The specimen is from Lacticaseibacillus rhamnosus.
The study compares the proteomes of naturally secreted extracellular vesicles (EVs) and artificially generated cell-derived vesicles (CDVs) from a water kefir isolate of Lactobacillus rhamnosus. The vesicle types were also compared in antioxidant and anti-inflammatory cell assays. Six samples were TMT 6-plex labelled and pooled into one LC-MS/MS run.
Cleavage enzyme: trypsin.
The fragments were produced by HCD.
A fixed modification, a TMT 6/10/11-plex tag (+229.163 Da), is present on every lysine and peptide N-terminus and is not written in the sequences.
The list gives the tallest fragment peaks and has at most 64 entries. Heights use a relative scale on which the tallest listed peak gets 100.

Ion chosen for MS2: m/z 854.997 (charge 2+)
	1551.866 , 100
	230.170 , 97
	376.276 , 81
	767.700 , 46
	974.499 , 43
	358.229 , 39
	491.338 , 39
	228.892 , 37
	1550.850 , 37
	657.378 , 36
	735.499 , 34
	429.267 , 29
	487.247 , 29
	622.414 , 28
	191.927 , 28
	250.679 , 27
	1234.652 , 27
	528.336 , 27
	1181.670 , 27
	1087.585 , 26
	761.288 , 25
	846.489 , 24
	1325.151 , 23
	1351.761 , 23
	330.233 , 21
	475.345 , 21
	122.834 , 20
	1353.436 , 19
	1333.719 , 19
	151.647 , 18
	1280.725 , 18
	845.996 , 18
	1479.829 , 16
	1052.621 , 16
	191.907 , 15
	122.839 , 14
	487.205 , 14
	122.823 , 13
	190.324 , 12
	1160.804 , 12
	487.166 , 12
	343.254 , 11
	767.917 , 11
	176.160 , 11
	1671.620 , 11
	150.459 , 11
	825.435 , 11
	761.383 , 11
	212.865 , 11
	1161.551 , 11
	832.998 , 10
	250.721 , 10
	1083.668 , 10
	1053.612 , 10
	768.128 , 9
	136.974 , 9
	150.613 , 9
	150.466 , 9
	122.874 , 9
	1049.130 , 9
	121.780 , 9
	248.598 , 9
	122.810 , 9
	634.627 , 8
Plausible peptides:
- QAVETTDLFVK | near certain
Modifications: only the fixed ones
Molecular formula: C72[13C]8H131N15[15N]2O23
Intensity explained: 45%
Backbone bonds with an ion: 8 of 10
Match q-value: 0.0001
Order not shown by the fragments: T5-D7
Labelled peaks:
* 230.170 = cleaved tag
* 376.276 = y1
* 974.499 = b7
* 358.229 = b1
* 657.378 = b4
* 735.499 = y4
* 429.267 = b2
* 622.414 = y3
* 1234.652 = b9
* 528.336 = b3
* 1181.670 = y8
* 1087.585 = b8
* 846.489 = precursor-NH3^2
* 1351.761 = y10
* 330.233 = a1
* 475.345 = y2
* 1333.719 = b10
* 1280.725 = y9
* 845.996 = precursor-H2O^2
* 1052.621 = y7